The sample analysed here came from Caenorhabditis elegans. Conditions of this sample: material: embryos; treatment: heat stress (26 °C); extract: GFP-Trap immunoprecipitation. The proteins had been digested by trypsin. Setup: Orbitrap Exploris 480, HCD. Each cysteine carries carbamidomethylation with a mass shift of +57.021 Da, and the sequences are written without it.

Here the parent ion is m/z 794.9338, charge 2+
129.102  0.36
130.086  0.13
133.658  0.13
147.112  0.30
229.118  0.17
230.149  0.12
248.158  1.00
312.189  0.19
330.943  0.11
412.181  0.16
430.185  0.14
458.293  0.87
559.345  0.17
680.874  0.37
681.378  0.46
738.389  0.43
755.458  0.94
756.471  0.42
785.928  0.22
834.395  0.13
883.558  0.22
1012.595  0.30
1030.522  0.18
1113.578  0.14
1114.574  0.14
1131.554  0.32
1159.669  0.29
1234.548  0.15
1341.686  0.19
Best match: IDNSFEKPVTPITK (confidence 99%)
Molecular formula: C72H117N17O23
Calculated mass: 1587.8508 Da
Precursor error: +1.4 ppm
Organism: Caenorhabditis elegans
Measured neutral mass: 1587.853 Da
Specificity: one end was not made by the enzyme
Order taken from the database: N3-S4, P8-V9, P11-I12
What each peak is: y1-H2O at 129.10 | y1-NH3 at 130.09 | y1 at 147.11 | b2 at 229.12 | y2-H2O at 230.15 | y2 at 248.16 | TPI internal at 312.19 | b4-H2O at 412.18 | b4 at 430.19 | y4 at 458.29 | y5 at 559.35 | y12(2+) at 680.87 | y12(2+) iso1 at 681.38 | y13(2+) at 738.39 | y7 at 755.46 | precursor-H2O(2+) at 785.93 | b7 at 834.40 | y8 at 883.56 | y9 at 1012.60 | b9 at 1030.52 | b10-H2O at 1113.58 | b10-H2O iso1 at 1114.57 | b10 at 1131.55 | y10 at 1159.67 | b12 at 1341.69